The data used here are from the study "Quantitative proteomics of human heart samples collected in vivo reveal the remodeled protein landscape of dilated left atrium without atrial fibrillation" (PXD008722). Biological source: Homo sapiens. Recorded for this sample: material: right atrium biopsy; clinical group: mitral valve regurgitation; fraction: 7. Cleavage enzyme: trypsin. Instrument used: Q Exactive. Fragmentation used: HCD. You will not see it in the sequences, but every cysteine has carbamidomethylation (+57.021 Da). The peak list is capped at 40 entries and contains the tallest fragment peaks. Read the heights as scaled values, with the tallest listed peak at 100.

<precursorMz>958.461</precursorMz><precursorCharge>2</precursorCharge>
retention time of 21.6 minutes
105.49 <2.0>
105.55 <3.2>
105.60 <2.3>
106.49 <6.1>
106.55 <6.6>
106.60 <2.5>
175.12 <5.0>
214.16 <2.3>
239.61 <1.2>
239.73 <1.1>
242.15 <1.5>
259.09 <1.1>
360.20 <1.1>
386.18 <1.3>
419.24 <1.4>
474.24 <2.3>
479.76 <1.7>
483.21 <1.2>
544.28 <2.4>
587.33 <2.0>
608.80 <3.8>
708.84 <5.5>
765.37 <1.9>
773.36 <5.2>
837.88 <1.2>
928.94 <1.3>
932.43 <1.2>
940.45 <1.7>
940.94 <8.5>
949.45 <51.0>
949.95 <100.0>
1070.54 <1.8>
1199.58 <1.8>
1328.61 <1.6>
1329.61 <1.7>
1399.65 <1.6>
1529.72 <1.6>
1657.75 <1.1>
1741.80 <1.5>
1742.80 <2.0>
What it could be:
1) QLEEAEEESQRINANR	confident
PTMs: none
Formula: C76H126N26O32
Theoretical neutral mass: 1914.9031 Da
Organism: Homo sapiens
Residues the ladder does not order: Q1-L2, A5-E6, S9-R11, A14-N15
Peak annotations: 175.12 y1, 360.20 y3, 474.24 y4, 587.33 y5, 479.76 y8++, 544.28 y9++, 608.80 y10++, 708.84 y12++, 773.36 y13++, 837.88 y14++, 242.15 b2, 1741.80 b15, 1070.54 y9-NH3, 1199.58 y10-NH3, 1328.61 y11-NH3, 1399.65 y12-NH3, 1657.75 y14-NH3, 483.21 b4-NH3, 214.16 a2, 949.45 p-H2O++, 949.95 p-NH3++, 259.09 int EE, 1329.61 y11-NH3 isotope, 1742.80 b15 isotope